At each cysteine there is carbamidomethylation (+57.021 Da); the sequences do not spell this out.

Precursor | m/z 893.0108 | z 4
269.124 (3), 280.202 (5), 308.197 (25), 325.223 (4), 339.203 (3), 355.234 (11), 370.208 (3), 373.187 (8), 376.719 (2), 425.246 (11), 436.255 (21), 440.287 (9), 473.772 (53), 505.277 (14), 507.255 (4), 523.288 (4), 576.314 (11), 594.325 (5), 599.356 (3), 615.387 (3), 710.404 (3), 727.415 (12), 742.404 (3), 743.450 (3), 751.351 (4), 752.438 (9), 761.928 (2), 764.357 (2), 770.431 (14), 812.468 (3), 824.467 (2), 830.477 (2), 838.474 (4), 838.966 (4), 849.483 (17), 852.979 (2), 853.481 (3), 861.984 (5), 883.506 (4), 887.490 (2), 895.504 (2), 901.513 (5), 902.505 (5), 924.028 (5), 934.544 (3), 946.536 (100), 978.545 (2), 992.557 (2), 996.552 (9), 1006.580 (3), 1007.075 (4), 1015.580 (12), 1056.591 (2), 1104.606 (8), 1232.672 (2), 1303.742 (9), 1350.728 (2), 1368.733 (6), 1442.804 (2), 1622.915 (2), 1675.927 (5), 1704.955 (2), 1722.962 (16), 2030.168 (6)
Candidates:
1. LLQPFQPGSKPPFLATPPLPPLQSAPPPSQPPVK (0.90)
Modifications: none
Molecular formula: C171H266N40O43
Share of listed intensity explained: 76%
Bonds covered: 13 of 33
Protein match: BCL11 transcription factor A (BCL11A, Q9H165)
Precursor neutral mass: 3568.014 Da
Fragment matches:
269.124 3 unassigned
280.202 5 unassigned
308.197 25 internal-PPL
325.223 4 y3-H2O+
339.203 3 internal-LQP
355.234 11 b3+
370.208 3 internal-PGSK
373.187 8 internal-QPF
376.719 2 y7++
425.246 11 y8++
436.255 21 internal-PPLQ
440.287 9 y4+
473.772 53 y9++
505.277 14 unassigned
507.255 4 internal-PPPSQ
523.288 4 internal-PPLQS
576.314 11 unassigned
594.325 5 internal-PPLQSA
599.356 3 b5+
615.387 3 internal-PPLPPL
710.404 3 unassigned
727.415 12 b6+
742.404 3 unassigned
743.450 3 unassigned
751.351 4 unassigned
752.438 9 y7+
761.928 2 unassigned
764.357 2 unassigned
770.431 14 y15++
812.468 3 unassigned
824.467 2 b7+
830.477 2 unassigned
838.474 4 unassigned
838.966 4 unassigned
849.483 17 y8+
852.979 2 b16-H2O++
853.481 3 b16-H2O++ iso1
861.984 5 b16++
883.506 4 unassigned
887.490 2 unassigned
895.504 2 unassigned
901.513 5 b17-H2O++
902.505 5 unassigned
924.028 5 y18++
934.544 3 unassigned
946.536 100 y9+
978.545 2 unassigned
992.557 2 unassigned
996.552 9 unassigned
1006.580 3 b19-H2O++
1007.075 4 b19-H2O++ iso1
1015.580 12 b19++
1056.591 2 unassigned
1104.606 8 y11+
1232.672 2 y12+
1303.742 9 unassigned
1350.728 2 unassigned
1368.733 6 unassigned
1442.804 2 y14+
1622.915 2 unassigned
1675.927 5 unassigned
1704.955 2 b16-H2O+
1722.962 16 b16+
2030.168 6 unassigned

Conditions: The sample is from Homo sapiens. The sample: strain: U2OS; treatment: hydroxyurea; time: 24 h; extract: His10-SUMO-2 conjugate purification (denaturing). The proteins had been digested by trypsin. Fragment ions were generated by HCD.